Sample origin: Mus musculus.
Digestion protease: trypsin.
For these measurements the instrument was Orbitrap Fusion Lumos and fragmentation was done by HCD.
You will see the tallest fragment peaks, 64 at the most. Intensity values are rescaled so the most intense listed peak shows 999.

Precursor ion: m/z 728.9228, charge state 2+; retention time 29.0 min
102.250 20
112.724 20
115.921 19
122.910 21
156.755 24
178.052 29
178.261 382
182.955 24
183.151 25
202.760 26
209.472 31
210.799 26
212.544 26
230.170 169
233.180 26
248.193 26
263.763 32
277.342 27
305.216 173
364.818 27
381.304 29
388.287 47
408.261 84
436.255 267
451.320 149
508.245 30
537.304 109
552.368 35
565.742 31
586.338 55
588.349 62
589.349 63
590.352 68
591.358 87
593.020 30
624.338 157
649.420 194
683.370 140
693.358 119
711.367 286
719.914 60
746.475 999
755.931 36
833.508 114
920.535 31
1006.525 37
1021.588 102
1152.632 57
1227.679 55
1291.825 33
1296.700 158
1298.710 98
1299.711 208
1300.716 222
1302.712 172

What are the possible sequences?
1. (+304.21)-MTSSPPTK(+304.21) 99%

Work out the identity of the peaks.
y4 746.48 | b4 711.37 | b1 436.26 | y3 649.42 | cleaved tag 305.22 | b3 624.34 | y1 451.32 | a4 683.37 | b4-H2O 693.36 | y5 833.51 | b2 537.30 | y7 1021.59 | a1 408.26 | parent-H2O(2+) 719.91 | b7 1006.53 | y2 552.37 | y6 920.54

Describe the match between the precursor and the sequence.
Using the theoretical m/z of 728.9199, one obtains an error of +4.0 ppm.